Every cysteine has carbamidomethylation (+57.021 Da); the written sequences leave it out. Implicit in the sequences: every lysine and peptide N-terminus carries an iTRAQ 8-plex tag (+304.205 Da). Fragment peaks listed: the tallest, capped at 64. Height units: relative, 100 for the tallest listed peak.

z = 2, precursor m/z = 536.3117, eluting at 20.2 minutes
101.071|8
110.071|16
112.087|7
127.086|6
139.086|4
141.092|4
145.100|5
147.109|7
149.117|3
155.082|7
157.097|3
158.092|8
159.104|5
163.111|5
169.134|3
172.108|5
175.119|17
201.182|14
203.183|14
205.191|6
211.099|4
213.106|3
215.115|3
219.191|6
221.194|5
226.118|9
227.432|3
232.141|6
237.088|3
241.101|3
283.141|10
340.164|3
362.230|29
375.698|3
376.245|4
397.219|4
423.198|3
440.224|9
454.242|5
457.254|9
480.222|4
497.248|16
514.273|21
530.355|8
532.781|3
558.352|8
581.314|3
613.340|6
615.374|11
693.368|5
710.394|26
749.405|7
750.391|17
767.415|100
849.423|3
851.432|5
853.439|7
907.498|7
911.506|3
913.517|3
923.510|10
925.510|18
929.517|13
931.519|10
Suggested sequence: GPVGPQGR
Assignment confidence: 0.99
Not ruled out: none in contention
Formula: C39[13C]7H78N15[15N]O13
Monoisotopic mass: 1070.6139 Da
Error: -4.8 ppm
Matched intensity: 36%
Observed mass: 1070.609 Da
Order taken from the database: P5-Q6
Peak labels:
b1 362.230
y7 710.394
y5 514.273
y1 175.119
y5-17 497.248
b4 615.374
int(GPQ) 283.141
y4-17 440.224
y4 457.254
b3 558.352
a3 530.355
y1-17 158.092
imm. Q 101.071
imm. R-17 112.087
y2 232.141
y6 613.340
y7-17 693.368
y2-17 215.115
int(GPQG) 340.164

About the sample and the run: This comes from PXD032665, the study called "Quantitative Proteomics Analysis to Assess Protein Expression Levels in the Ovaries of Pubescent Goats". The sample material stems from Capra hircus. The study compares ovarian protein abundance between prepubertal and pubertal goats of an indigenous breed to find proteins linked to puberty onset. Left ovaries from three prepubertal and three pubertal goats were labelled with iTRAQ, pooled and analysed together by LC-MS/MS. Digestion: trypsin. Mass spectrometer used: Q Exactive HF.